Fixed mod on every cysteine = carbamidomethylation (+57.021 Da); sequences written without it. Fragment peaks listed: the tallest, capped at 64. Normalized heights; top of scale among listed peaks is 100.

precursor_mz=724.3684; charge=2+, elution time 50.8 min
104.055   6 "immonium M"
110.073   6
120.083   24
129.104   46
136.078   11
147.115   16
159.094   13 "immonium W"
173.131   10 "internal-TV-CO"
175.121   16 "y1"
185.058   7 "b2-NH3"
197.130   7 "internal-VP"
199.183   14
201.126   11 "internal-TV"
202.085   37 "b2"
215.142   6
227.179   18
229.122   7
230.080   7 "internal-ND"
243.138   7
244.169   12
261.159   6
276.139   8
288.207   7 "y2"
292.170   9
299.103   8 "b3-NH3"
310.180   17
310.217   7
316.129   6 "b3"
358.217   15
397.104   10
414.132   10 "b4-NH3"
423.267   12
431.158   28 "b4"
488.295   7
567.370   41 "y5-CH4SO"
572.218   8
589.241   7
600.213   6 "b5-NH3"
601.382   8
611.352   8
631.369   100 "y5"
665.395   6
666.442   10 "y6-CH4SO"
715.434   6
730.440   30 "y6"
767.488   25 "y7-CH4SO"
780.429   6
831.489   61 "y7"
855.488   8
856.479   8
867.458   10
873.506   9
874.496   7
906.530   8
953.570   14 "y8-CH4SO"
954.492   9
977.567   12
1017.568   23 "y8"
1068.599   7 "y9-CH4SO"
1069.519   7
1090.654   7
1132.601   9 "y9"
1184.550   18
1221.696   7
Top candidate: SNNDWTVPM[+15.9949]VIR 90%
Modified residues: oxidation on M9; Monoisotopic mass: 1446.6925 Da; Mass error: +20.5 ppm; Share of listed intensity explained: 55%; Bond coverage: 8 of 11; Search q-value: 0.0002; Protein match: Alpha-ketoacid dehydrogenase subunit beta (CNY62_01965, A0A1D2K762); Residues: 105-116; Precursor neutral mass: 1446.722 Da
Likely interfering peptide: KYPVLNASIDDSSDEIIYK (3+), giving y1 (147.12), b2 (292.17), y2 (310.18), y3 (423.27), b4 (488.30), b5 (601.38), y5 (665.40), y6 (780.43), y7 (867.46), y8 (954.49), y9 (1069.52), y10 (1184.55)

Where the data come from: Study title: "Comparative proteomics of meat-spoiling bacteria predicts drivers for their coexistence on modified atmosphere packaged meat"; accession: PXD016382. Experimental condition: material: bacterial cells; medium: meat simulation medium; time: exponential growth phase. Protease used: trypsin. Measured on Q Exactive HF-X (HCD).